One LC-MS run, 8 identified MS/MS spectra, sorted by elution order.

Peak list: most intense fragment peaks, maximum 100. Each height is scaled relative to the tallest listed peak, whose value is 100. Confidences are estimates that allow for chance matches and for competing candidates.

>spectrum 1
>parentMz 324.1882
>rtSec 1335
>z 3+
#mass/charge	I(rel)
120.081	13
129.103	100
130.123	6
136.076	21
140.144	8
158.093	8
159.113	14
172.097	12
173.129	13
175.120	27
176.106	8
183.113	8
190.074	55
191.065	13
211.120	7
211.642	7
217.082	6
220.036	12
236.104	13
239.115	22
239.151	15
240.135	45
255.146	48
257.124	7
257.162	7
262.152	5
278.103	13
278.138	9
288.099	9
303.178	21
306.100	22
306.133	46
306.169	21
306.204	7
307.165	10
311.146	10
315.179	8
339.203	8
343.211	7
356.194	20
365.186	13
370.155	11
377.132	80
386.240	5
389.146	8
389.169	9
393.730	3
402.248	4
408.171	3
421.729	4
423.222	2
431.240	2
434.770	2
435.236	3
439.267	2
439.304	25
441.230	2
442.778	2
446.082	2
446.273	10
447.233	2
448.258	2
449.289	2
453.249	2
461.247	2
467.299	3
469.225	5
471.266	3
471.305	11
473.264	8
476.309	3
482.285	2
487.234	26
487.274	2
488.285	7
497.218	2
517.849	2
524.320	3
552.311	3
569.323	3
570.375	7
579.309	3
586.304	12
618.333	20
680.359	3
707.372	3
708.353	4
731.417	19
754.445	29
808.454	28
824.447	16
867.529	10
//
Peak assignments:
m/z 120.081: b2-H2O++
m/z 239.151: b2-H2O
m/z 240.135: b2-NH3
m/z 255.146: y2
m/z 257.162: b2
m/z 356.194: y3
m/z 421.729: y7++
m/z 467.299: b4-NH3
m/z 469.225: y4-H2O
m/z 487.234: y4
m/z 586.304: y5
m/z 824.447: y7-H2O
ID: KQKVMTHV [99%]
Elemental formula: C42H75N13O11S
Bonds covered: 6 of 7
Taxon: Homo sapiens

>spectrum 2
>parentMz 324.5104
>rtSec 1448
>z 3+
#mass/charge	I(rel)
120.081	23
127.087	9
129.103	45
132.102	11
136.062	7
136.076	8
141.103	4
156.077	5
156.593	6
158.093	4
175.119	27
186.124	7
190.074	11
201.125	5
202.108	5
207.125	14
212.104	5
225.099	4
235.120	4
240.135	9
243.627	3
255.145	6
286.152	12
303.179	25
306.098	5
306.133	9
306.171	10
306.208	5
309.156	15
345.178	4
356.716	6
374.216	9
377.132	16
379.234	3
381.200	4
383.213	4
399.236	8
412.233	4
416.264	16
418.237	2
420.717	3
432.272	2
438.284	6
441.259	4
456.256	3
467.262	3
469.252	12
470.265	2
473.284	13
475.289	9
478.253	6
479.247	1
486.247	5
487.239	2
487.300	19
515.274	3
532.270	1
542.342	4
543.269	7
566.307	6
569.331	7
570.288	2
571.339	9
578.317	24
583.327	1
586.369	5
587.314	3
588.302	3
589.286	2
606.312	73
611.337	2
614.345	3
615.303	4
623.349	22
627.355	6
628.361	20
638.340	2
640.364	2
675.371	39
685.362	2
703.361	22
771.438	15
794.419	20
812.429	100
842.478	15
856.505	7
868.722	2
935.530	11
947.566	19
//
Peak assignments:
m/z 132.102: y1
m/z 225.099: b2
m/z 374.216: y6++
m/z 381.200: b3
m/z 420.717: b7++
m/z 478.253: b4
m/z 578.317: a5
m/z 588.302: b5-H2O
m/z 589.286: b5-NH3
m/z 606.312: b5
m/z 675.371: a6
m/z 703.361: b6
ID: HSRPQPHI [90%]
Elemental formula: C42H66N16O11
Bonds covered: 6 of 7
Taxon: Homo sapiens

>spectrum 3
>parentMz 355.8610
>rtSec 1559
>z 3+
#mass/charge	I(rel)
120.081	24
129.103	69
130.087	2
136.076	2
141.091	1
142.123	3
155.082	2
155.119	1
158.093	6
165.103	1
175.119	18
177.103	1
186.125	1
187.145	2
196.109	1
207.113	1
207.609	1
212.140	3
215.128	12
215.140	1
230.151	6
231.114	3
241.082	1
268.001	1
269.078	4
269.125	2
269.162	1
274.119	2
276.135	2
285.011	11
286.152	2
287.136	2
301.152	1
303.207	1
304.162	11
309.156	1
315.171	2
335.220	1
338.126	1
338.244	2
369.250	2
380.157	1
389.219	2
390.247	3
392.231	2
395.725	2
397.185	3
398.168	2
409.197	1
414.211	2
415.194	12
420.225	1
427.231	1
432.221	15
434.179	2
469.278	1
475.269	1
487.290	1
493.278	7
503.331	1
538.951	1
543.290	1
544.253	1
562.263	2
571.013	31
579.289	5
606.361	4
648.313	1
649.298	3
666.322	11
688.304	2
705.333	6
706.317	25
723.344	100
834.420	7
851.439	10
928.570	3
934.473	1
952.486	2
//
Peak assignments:
m/z 120.081: F immonium
m/z 158.093: y1-NH3
m/z 175.119: y1
m/z 186.125: int. KG
m/z 187.145: a2
m/z 207.609: y3-H2O++
m/z 212.140: int. TK-H2O
m/z 215.140: b2
m/z 230.151: int. TK
m/z 276.135: int. FQ
m/z 286.152: y2-H2O
m/z 287.136: y2-NH3
m/z 304.162: y2
m/z 414.211: y3-H2O
m/z 415.194: y3-NH3
m/z 420.225: int. KGSF
m/z 432.221: y3
m/z 469.278: b5-H2O
m/z 487.290: b5
m/z 562.263: y4-NH3
m/z 579.289: y4
m/z 648.313: y5-H2O
m/z 649.298: y5-NH3
m/z 666.322: y5
m/z 705.333: y6-H2O
m/z 706.317: y6-NH3
m/z 723.344: y6
m/z 834.420: y7-NH3
m/z 851.439: y7
m/z 934.473: y8-H2O
m/z 952.486: y8
ID: LTKGSFQER [99%]
Elemental formula: C46H76N14O15
Bonds covered: 8 of 8
Taxon: Homo sapiens

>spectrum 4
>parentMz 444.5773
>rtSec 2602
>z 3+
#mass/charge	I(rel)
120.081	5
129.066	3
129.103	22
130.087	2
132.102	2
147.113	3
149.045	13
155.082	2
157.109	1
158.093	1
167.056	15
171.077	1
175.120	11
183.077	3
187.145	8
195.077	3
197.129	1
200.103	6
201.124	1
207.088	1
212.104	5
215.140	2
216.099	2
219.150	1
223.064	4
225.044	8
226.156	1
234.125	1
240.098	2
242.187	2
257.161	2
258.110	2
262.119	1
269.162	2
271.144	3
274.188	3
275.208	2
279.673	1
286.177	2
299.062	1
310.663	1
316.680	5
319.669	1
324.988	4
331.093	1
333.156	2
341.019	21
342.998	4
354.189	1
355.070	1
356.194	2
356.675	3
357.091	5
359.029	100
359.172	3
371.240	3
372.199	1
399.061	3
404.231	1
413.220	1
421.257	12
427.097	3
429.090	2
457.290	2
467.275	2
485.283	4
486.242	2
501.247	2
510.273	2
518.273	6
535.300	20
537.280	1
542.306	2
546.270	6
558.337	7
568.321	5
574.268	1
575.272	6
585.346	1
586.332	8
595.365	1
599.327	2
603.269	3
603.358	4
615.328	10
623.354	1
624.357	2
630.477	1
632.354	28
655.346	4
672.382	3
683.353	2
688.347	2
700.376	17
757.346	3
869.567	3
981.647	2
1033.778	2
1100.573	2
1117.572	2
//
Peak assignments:
m/z 120.081: F immonium
m/z 157.109: y1-H2O
m/z 158.093: y1-NH3
m/z 175.120: y1
m/z 187.145: a2
m/z 197.129: b2-H2O
m/z 215.140: b2
m/z 257.161: y2-NH3
m/z 274.188: y2
m/z 316.680: y5++
m/z 354.189: int. RNT-H2O
m/z 359.172: int. PNF
m/z 371.240: b3
m/z 372.199: int. RNT
m/z 404.231: y3-NH3
m/z 421.257: y3
m/z 457.290: a4
m/z 467.275: b4-H2O
m/z 485.283: b4
m/z 486.242: int. RNTN
m/z 518.273: y4-NH3
m/z 535.300: y4
m/z 558.337: a5
m/z 568.321: b5-H2O
m/z 586.332: b5
m/z 615.328: y5-NH3
m/z 632.354: y5
m/z 672.382: a6
m/z 683.353: b6-NH3
m/z 700.376: b6
ID: TLRNTNPNFVR [99%]
Elemental formula: C57H94N20O17
Bonds covered: 9 of 10

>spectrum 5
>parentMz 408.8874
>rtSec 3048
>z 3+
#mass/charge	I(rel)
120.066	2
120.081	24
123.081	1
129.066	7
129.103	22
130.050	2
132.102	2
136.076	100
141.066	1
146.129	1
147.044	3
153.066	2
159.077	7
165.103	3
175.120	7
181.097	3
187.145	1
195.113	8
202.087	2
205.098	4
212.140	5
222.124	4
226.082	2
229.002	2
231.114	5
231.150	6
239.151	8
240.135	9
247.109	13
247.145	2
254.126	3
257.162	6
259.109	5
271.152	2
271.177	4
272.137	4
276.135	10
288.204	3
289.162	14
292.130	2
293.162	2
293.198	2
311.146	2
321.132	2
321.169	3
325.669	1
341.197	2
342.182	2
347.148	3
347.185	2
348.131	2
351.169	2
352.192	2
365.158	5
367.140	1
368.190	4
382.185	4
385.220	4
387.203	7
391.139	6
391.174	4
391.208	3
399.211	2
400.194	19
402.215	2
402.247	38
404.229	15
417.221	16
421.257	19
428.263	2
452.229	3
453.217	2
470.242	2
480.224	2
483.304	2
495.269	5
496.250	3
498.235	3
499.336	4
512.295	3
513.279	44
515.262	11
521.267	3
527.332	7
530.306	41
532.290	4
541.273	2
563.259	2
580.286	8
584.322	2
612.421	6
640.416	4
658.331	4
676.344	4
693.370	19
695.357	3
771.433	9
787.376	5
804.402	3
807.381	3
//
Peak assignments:
m/z 120.081: b2-H2O++
m/z 132.102: y1
m/z 136.076: Y immonium
m/z 239.151: b2-H2O
m/z 240.135: b2-NH3
m/z 257.162: b2
m/z 271.152: int. NR
m/z 271.177: y2-NH3
m/z 276.135: int. QF
m/z 288.204: y2
m/z 292.130: int. QY
m/z 347.185: y5++
m/z 385.220: y3-NH3
m/z 387.203: b3-NH3
m/z 399.211: int. QNR
m/z 402.247: y3
m/z 404.229: b3
m/z 512.295: y4-H2O
m/z 513.279: y4-NH3
m/z 515.262: b4-NH3
m/z 530.306: y4
m/z 532.290: b4
m/z 676.344: y5-NH3
m/z 693.370: y5
m/z 695.357: b5
m/z 804.402: y6-NH3
ID: KQFQYQNRI [99%]
Elemental formula: C55H85N17O15
Bonds covered: 7 of 8
Taxon: Homo sapiens

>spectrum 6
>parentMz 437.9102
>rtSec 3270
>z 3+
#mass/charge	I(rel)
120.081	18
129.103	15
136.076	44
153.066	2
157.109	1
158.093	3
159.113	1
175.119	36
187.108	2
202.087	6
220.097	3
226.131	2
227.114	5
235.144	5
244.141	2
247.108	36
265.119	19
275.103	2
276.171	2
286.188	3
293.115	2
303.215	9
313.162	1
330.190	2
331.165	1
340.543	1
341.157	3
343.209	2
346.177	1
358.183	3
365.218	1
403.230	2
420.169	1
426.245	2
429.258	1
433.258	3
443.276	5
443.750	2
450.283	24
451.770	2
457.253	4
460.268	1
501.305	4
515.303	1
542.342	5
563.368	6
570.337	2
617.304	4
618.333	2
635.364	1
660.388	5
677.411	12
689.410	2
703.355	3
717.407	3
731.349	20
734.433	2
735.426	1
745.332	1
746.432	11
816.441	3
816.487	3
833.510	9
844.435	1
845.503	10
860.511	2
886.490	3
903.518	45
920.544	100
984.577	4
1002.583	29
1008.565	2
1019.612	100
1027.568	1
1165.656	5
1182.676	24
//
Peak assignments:
m/z 120.081: F immonium
m/z 136.076: Y immonium
m/z 157.109: y1-H2O
m/z 158.093: y1-NH3
m/z 159.113: int. VS-CO
m/z 175.119: y1
m/z 187.108: int. VS
m/z 226.131: int. SR-H2O
m/z 244.141: int. SR
m/z 265.119: a2
m/z 275.103: b2-H2O
m/z 276.171: int. FK
m/z 286.188: y2-NH3
m/z 293.115: b2
m/z 303.215: y2
m/z 340.543: y8+++
m/z 343.209: int. VSR
m/z 358.183: int. SRN
m/z 433.258: y3-NH3
m/z 450.283: y3
m/z 451.770: y7-H2O++
m/z 457.253: int. VSRN
m/z 501.305: y8-H2O++
m/z 563.368: y4
m/z 617.304: b5-H2O
m/z 660.388: y5-NH3
m/z 677.411: y5
m/z 731.349: b6-H2O
m/z 816.487: y6-NH3
m/z 833.510: y6
m/z 844.435: b7-H2O
m/z 903.518: y7-NH3
m/z 920.544: y7
m/z 1002.583: y8-NH3
m/z 1019.612: y8
m/z 1165.656: y9-NH3
m/z 1182.676: y9
ID: EYVSRNIFKR [99%]
Elemental formula: C59H94N18O16
Bonds covered: 9 of 9
Taxon: Homo sapiens

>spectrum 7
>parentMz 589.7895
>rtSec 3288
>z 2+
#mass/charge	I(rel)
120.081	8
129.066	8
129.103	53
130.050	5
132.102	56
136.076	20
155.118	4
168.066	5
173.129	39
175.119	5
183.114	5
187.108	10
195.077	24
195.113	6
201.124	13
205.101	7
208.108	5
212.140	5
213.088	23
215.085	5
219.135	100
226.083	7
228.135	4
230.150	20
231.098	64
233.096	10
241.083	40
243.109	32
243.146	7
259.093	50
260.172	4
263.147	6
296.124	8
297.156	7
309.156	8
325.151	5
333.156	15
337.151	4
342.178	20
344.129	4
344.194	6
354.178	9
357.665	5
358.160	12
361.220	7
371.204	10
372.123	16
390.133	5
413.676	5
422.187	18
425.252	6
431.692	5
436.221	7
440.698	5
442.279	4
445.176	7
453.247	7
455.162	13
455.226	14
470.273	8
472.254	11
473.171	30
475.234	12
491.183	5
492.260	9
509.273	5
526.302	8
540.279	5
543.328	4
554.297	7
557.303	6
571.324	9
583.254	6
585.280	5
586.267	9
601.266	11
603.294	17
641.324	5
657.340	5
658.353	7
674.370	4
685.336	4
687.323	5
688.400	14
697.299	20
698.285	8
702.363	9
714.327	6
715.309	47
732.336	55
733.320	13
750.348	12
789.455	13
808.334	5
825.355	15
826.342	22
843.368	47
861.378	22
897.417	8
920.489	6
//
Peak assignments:
m/z 132.102: y1
m/z 187.108: int. VS
m/z 201.124: y2-H2O
m/z 205.101: int. MT-CO
m/z 212.140: int. TK-H2O
m/z 215.085: int. MT-H2O
m/z 219.135: y2
m/z 228.135: int. QV
m/z 230.150: int. TK
m/z 231.098: a2
m/z 233.096: int. MT
m/z 241.083: b2-H2O
m/z 243.109: int. NQ
m/z 243.146: int. KN
m/z 259.093: b2
m/z 342.178: int. NQV
m/z 344.194: int. TKN
m/z 358.160: b6-H2O++
m/z 371.204: int. KNQ
m/z 372.123: b3-H2O
m/z 390.133: b3
m/z 422.187: b7-H2O++
m/z 470.273: int. KNQV
m/z 472.254: int. TKNQ
m/z 473.171: b4-H2O
m/z 475.234: int. MTKN
m/z 491.183: b4
m/z 601.266: b5-H2O
m/z 688.400: y6
m/z 715.309: b6-H2O
m/z 733.320: b6
m/z 789.455: y7
m/z 843.368: b7-H2O
m/z 861.378: b7
m/z 920.489: y8
ID: EEMTKNQVSL [99%]
Elemental formula: C48H83N13O19S
Bonds covered: 7 of 9

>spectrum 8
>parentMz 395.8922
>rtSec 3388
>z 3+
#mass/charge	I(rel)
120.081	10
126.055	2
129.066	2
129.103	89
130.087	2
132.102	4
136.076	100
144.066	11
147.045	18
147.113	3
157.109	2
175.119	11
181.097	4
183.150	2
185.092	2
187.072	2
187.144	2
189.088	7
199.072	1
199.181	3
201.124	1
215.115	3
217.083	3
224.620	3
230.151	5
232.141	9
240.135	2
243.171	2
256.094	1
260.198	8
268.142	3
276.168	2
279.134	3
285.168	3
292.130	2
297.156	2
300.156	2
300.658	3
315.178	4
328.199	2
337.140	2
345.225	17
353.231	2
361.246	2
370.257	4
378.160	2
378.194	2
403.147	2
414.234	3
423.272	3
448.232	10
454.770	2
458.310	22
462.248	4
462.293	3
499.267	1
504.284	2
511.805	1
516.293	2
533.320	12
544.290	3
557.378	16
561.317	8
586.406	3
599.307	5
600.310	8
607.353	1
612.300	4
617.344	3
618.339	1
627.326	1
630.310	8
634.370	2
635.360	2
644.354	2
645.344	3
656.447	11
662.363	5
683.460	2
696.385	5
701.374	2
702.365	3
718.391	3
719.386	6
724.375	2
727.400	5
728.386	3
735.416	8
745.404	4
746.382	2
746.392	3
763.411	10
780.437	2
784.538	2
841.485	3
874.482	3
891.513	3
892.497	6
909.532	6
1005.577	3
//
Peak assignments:
m/z 132.102: y1
m/z 136.076: Y immonium
m/z 224.620: b3++
m/z 243.171: y2-NH3
m/z 260.198: y2
m/z 292.130: b2
m/z 361.246: y3
m/z 448.232: b3
m/z 462.293: y4
m/z 511.805: y8++
m/z 533.320: a4
m/z 544.290: b4-NH3
m/z 561.317: b4
m/z 607.353: y5-H2O
m/z 696.385: a5
m/z 724.375: b5
m/z 1005.577: y8-NH3
ID: YQRIYTTKI [99%]
Elemental formula: C55H88N14O15
Bonds covered: 8 of 8
Taxon: Homo sapiens

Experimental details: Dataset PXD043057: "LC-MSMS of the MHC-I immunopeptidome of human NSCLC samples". Taxon: Homo sapiens. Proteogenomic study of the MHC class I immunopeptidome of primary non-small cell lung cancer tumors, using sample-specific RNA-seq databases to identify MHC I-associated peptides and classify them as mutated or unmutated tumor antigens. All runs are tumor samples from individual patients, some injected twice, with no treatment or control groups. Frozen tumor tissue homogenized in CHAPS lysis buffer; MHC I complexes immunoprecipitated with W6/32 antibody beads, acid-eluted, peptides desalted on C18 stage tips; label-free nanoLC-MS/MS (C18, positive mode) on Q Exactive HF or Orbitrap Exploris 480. Experimental condition: material: lung tumor tissue; clinical group: non-small cell lung carcinoma; extract: MHC class I immunoprecipitation (W6/32), eluted peptides. No protease was added before measurement.